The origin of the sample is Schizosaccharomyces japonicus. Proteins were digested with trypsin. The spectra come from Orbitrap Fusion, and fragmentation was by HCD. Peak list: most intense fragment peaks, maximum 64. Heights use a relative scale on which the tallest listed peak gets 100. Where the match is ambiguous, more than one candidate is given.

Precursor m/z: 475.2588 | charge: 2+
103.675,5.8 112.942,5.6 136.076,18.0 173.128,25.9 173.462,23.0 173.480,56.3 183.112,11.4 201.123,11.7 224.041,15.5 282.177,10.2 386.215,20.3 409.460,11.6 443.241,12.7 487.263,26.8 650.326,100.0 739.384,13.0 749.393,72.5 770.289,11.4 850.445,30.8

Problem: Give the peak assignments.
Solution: 386.215 [y(3) +PNR]; 487.263 [y(4) +T]; 650.326 [y(5) +Y]; 749.393 [y(6) +V]; 850.445 [y(7) +T]; 201.123 [b(2) +VT]; 183.112 [b(2)-H2O]; 173.128 [a(2)]; 136.076 [imm. Y]

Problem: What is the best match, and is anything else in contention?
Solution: VTVYTPNR [firm]

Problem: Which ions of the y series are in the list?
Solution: y3, y4, y5, y6 and y7.

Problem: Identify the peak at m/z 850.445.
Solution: The peak at m/z 850.445 is the ion y(7), which here means the last 7 residues (TVYTPNR), charge 1+.

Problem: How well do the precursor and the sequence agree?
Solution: That is an error of +0.2 ppm, since the calculated m/z is 475.2587.